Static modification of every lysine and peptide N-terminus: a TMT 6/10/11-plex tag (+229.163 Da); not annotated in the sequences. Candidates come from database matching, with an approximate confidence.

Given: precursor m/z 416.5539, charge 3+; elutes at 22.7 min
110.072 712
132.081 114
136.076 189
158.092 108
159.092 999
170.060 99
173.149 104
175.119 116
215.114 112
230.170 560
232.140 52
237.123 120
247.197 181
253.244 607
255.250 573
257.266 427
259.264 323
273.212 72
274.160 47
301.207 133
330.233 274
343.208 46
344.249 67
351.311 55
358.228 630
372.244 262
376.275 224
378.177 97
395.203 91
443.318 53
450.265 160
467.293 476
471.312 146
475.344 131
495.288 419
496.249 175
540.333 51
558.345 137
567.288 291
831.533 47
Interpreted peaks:
ion	m/z
y1 +R	175.119
y2 +G	232.140
y3 +Y	395.203
y4 +T	496.249
y5 +A	567.288
b1 +Q	358.228
b2 +H	495.288
y1-17	158.092
y2-17	215.114
y3-17	378.177
a1	330.233
a2	467.293
H immonium	110.072
Y immonium	136.076
W immonium	159.092
cleaved tag	230.170
Candidate peptides: {"QHWATYGR": 0.99}
PTMs: only the fixed ones
Formula: C54[13C]4H83N16[15N]O14
Explained intensity: 56%
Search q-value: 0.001
Residues whose order the peaks leave open: none

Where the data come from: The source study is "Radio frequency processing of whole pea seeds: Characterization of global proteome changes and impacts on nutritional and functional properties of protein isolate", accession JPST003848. Organism: Lathyrus oleraceus subsp. oleraceus. Experimental condition: material: seed protein isolate. Peptides were generated by digestion with trypsin. Acquisition was done on Q Exactive.